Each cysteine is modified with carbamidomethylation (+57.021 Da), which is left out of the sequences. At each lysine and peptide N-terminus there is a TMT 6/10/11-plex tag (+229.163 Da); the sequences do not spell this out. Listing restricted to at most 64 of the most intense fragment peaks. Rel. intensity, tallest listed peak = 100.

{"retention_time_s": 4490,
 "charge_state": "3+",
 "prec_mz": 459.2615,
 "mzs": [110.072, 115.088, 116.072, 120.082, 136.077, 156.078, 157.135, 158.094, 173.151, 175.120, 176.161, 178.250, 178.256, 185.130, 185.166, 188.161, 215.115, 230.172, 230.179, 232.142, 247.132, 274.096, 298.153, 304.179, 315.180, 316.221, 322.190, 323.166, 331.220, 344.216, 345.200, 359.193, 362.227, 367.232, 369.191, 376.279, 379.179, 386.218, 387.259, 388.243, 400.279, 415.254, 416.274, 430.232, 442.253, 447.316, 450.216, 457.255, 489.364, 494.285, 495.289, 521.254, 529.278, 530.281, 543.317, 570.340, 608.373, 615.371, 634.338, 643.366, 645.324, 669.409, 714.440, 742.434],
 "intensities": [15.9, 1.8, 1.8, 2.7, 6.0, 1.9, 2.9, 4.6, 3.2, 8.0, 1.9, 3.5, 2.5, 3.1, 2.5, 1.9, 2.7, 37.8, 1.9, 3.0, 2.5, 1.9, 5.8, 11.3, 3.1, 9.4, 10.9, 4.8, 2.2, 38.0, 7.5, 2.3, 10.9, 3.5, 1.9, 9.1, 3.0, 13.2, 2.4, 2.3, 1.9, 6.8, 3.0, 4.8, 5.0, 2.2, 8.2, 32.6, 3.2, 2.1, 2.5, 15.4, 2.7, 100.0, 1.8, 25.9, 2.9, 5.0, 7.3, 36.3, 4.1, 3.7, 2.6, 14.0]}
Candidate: NADIVIAAM[+15.9949]GR, probability 0.99
Elemental formula: C55[13C]4H103N16[15N]O18S | Theoretical neutral mass: 1374.7492 Da | Error: +9.8 ppm | Intensity explained: 71% | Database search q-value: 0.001 | Protein: Bifunctional protein FolD 1 (folD1, Q24ZZ6) | Organism: Desulfitobacterium hafniense | Order taken from the database: none
Labelled peaks:
- b3, 530.281
- b1, 344.216
- intact tag, 230.172
- b4, 643.366
- y5-CH4SO, 457.255
- y6-CH4SO, 570.340
- y5, 521.254
- b5, 742.434
- y4-CH4SO, 386.218
- a1, 316.221
- y4, 450.216
- y1, 175.120
- y6, 634.338
- b2, 415.254
- a4, 615.371
- y1-NH3, 158.094
- y7-CH4SO, 669.409
- internal IA, 185.130
- y3-CH4SO, 315.180
- y2, 232.142
- y3, 379.179
- internal IA-CO, 157.135
- y2-NH3, 215.115
- a5, 714.440
- a2, 387.259

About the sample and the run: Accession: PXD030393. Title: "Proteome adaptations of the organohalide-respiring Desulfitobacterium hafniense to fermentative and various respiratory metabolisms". Organism(s): Desulfitobacterium hafniense DCB-2. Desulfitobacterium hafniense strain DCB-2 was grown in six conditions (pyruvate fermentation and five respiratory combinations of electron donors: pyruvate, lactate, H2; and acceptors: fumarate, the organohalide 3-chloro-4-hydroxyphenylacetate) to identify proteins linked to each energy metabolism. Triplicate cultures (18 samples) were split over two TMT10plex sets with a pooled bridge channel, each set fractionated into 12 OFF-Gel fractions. enzyme=trypsin. The instrument in this experiment was Orbitrap Fusion Lumos; ions were fragmented by HCD.